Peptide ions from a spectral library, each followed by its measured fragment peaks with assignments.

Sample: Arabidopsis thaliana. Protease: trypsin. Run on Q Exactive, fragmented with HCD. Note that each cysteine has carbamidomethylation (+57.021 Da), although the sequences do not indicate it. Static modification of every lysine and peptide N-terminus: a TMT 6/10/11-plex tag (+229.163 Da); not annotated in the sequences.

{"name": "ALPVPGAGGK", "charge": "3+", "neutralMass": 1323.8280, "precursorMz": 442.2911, "peak_list": [[414.298, 999, "b(2)"], [618.388, 559, "y(5)"], [490.327, 435, "y(3)"], [155.084, 407, "internal PG"], [610.422, 310, "b(4)"], [301.212, 305, "b(1)"], [230.174, 262, "tag ion"], [561.366, 199, "y(4)"], [511.352, 194, "b(3)"], [582.428, 191, "a(4)"], [433.305, 186, "y(2)"], [281.669, 170], [715.440, 152, "y(6)"], [376.282, 142, "y(1)"], [358.225, 123, "y(6)^2+"], [273.216, 113, "a(1)"], [110.073, 111], [386.304, 109, "a(2)"], [226.712, 106], [562.339, 105], [226.122, 105, "internal PGA"], [425.270, 94], [175.121, 84], [136.078, 57], [467.360, 55], [120.083, 47], [338.213, 47], [312.183, 46], [198.127, 43], [359.222, 41], [394.755, 40], [506.292, 37], [248.186, 37], [199.185, 34], [265.161, 32], [612.423, 27], [447.319, 26], [675.419, 25], [473.332, 25], [227.105, 25], [414.227, 23], [226.742, 22], [326.177, 22], [364.243, 21], [414.247, 20], [251.157, 20], [256.182, 19], [462.315, 19], [197.130, 19, "internal PV"], [748.421, 19], [155.100, 18], [223.159, 18], [478.297, 17], [283.140, 17, "internal PGAG"], [515.328, 17], [169.137, 16, "internal PV-28"], [576.368, 16], [472.323, 16, "y(3)-18"], [252.150, 16], [788.505, 15], [176.163, 15], [329.245, 15], [217.153, 14, "y(2)^2+"], [255.148, 14], [764.499, 14, "b(6)"], [259.316, 13], [113.709, 13], [146.952, 13], [124.698, 12]]}
Confidence: 99%

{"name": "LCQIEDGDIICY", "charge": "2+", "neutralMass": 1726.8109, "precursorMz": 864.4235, "peak_list": [[1161.568, 999], [1160.564, 638, "b(8)"], [230.174, 482, "tag ion"], [133.045, 379, "imm. C(cam)"], [342.118, 376, "y(2)"], [631.352, 307, "b(3)"], [226.705, 270], [744.446, 215, "b(4)"], [226.737, 209], [376.282, 190], [324.107, 186, "y(2)-18"], [989.516, 166, "b(6) iso1"], [136.078, 163, "imm. Y"], [1274.654, 150], [873.485, 144, "b(5)"], [988.507, 143, "b(6)"], [343.259, 139, "b(1)"], [325.094, 124], [644.363, 120], [159.095, 119], [807.427, 117], [248.185, 116], [110.073, 109], [279.085, 109], [182.085, 99, "y(1)"], [534.290, 94], [280.070, 93], [274.127, 90], [1273.661, 85, "b(9)"], [503.292, 78, "b(2)"], [1143.536, 69, "b(8)-17"], [533.287, 68], [120.083, 66], [296.113, 65], [116.019, 60], [837.460, 58], [716.447, 53, "a(4)"], [603.361, 52, "a(3)"], [1089.594, 52], [344.117, 52], [315.266, 50, "a(1)"], [778.434, 48], [252.072, 48], [520.319, 45], [847.466, 45], [359.222, 44], [1142.557, 42, "b(8)-18"], [1046.525, 41], [1045.564, 41], [288.089, 41, "internal DGD"], [183.153, 40], [399.124, 39], [586.355, 38], [133.057, 37], [1087.646, 37], [993.525, 37], [246.130, 37], [1336.257, 37], [544.390, 37], [631.471, 36], [257.102, 36], [358.726, 36], [345.202, 35], [417.132, 35, "internal EDGD"], [750.425, 35], [175.123, 34], [211.148, 33], [1255.669, 33], [273.216, 33], [866.475, 32], [1219.611, 32], [316.140, 32], [455.200, 31, "y(3)"], [176.164, 31], [181.101, 31], [188.162, 30], [490.344, 28], [409.148, 28], [251.903, 27], [112.679, 27], [119.468, 27]]}
Confidence: 99%

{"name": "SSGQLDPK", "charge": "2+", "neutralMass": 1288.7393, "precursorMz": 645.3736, "peak_list": [[473.327, 999, "y(2)"], [817.421, 730, "b(6)"], [230.169, 633, "tag ion"], [226.713, 354], [404.233, 230, "b(2)"], [544.329, 187], [317.198, 172, "b(1)"], [572.325, 170], [248.179, 148], [589.313, 127, "b(4)"], [1133.627, 113], [613.355, 105], [1132.624, 93], [702.399, 69, "b(5)"], [175.118, 66], [1131.604, 64], [376.232, 58, "a(2)"], [175.155, 56], [386.219, 55, "b(2)-18"], [745.447, 50], [636.363, 48, "prec-18^2+"], [316.200, 47], [561.317, 45, "a(4)"], [1060.571, 44], [110.071, 44], [376.282, 43, "y(1)"], [343.811, 40], [588.357, 38, "y(3)"], [461.258, 38, "b(3)"], [242.149, 37, "internal QL"], [188.158, 37], [318.209, 36], [483.277, 35], [881.501, 34], [816.441, 31], [1111.894, 30], [932.500, 30], [207.308, 29], [674.398, 27, "a(5)"]]}
Confidence: 99%

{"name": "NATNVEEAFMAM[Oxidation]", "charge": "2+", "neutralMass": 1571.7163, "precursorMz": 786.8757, "peak_list": [[120.083, 999, "imm. F"], [230.174, 930, "tag ion"], [248.185, 566], [166.056, 558, "y(1)"], [226.732, 449], [237.094, 448, "y(2)"], [630.350, 415, "b(4)"], [1059.552, 410, "b(8) iso1"], [729.421, 396, "b(5)"], [1058.548, 338, "b(8)"], [110.073, 335], [175.122, 333], [987.509, 326, "b(7)"], [376.283, 305], [136.078, 301], [858.466, 284, "b(6)"], [386.218, 224], [173.095, 212, "y(2)-64"], [429.735, 192], [226.700, 189], [515.341, 174], [365.217, 133], [701.415, 131], [360.127, 131], [259.098, 126], [417.148, 125], [686.403, 112], [516.309, 111, "b(3)"], [344.218, 108, "b(1)"], [777.904, 97], [213.054, 92], [415.256, 91, "b(2)"], [329.245, 89], [959.519, 84, "a(7)"], [778.419, 82], [523.354, 81], [1417.758, 77], [740.500, 73], [301.249, 73], [120.093, 70], [587.339, 68], [1102.592, 67], [138.057, 66], [1205.639, 65], [175.159, 65], [306.675, 64], [831.474, 64], [1416.773, 63], [917.483, 63], [1177.640, 62], [704.390, 62], [659.391, 59], [342.700, 59], [1419.737, 59], [356.151, 59], [758.336, 58], [674.365, 58], [926.490, 58], [345.206, 57], [185.096, 56], [992.449, 56], [860.460, 55], [752.427, 55], [1041.539, 55], [586.349, 55], [112.089, 54], [215.143, 54], [753.464, 54], [716.384, 53], [708.414, 53], [702.428, 52], [188.163, 52], [557.370, 52], [602.358, 52, "a(4)"], [141.105, 50], [315.682, 50], [981.527, 49], [133.046, 49], [183.152, 48], [494.257, 48], [346.154, 47], [227.106, 47], [971.525, 46], [658.402, 46], [960.502, 46], [219.039, 46], [535.201, 46], [228.135, 45], [505.332, 45], [685.421, 45], [315.264, 45], [181.099, 43], [660.378, 43], [147.137, 43], [169.135, 41], [116.073, 40], [154.617, 40], [544.048, 39], [110.117, 37]]}
Confidence: 98%